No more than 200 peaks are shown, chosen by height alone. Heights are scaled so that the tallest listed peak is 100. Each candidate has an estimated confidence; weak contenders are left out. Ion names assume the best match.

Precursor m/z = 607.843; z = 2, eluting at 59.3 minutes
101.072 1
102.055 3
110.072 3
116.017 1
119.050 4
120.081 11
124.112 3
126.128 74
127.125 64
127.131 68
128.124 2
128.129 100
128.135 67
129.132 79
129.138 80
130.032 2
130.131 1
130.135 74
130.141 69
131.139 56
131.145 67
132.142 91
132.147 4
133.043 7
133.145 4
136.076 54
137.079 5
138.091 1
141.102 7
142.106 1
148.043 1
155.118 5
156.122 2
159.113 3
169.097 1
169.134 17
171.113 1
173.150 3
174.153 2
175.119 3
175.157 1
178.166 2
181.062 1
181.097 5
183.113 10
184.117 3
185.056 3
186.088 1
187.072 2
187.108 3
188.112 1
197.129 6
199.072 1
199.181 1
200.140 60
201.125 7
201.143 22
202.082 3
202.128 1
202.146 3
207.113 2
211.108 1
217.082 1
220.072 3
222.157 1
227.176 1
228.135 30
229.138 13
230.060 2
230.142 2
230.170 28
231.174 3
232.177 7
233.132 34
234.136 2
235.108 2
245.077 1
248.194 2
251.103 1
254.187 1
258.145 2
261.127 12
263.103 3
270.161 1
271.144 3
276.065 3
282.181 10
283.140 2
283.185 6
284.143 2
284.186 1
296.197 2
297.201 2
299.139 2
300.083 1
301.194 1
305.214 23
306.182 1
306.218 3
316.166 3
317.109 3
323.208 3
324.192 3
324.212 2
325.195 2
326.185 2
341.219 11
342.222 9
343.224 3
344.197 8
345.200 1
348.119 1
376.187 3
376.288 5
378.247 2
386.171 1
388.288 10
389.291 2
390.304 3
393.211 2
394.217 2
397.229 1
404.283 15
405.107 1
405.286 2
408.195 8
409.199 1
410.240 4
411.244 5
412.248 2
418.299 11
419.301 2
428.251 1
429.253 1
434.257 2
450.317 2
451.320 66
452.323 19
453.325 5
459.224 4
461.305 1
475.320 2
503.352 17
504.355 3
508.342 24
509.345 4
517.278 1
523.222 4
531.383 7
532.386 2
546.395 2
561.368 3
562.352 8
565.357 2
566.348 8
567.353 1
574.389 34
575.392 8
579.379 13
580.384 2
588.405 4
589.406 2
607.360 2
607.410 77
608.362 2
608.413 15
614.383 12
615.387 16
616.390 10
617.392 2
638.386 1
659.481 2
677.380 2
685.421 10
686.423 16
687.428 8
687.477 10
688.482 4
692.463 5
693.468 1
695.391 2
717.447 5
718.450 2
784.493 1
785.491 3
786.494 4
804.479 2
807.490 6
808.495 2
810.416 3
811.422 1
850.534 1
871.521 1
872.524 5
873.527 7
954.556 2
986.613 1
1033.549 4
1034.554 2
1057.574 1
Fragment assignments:
451.320  y1
579.379  y2
692.463  y3
807.490  y4
954.556  y5
261.127  b2
408.195  b3
523.222  b4
561.368  y2-H2O
562.352  y2-NH3
197.129  b2-CH4SO
344.197  b3-CH4SO
459.224  b4-CH4SO
233.132  a2
376.187  int LFD
101.072  Q immonium
120.081  F immonium
305.214  whole tag
126.128  tag reporter
127.125  tag reporter
127.131  tag reporter
128.124  tag reporter
128.129  tag reporter
128.135  tag reporter
129.132  tag reporter
129.138  tag reporter
130.131  tag reporter
130.135  tag reporter
130.141  tag reporter
131.139  tag reporter
131.145  tag reporter
132.142  tag reporter
132.147  tag reporter
133.145  tag reporter
234.136  a2 M+1
306.218  whole tag M+1
345.200  b3-CH4SO M+1
409.199  b3 M+1
452.323  y1 M+1
453.325  y1 M+2
580.384  y2 M+1
693.468  y3 M+1
808.495  y4 M+1
Sequences that fit:
1. M(ox)LFDIQK(tmtpro) (confidence 0.99)
PTMs: oxidation on M1 and a TMTpro tag on K7; Chemical formula: C49[13C]7H92N10[15N]2O15S; Calculated monoisotopic mass: 1213.6701 Da; Explained intensity: 57%; Bonds covered: 5 of 6

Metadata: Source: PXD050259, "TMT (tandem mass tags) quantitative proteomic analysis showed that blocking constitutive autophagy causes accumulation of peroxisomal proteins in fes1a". The biological material was derived from Arabidopsis thaliana. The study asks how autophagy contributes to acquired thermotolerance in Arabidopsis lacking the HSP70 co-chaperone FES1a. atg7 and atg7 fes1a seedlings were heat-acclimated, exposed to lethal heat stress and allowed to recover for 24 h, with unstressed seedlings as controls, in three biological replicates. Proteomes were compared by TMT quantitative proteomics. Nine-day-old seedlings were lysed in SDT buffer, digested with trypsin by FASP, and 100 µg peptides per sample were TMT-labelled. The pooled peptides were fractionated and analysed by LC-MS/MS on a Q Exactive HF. The sample: material: seedlings; medium: MS solid medium. The proteins underwent trypsin digestion. The peptide ions were fragmented by HCD; the mass spectrometer was Q Exactive HF.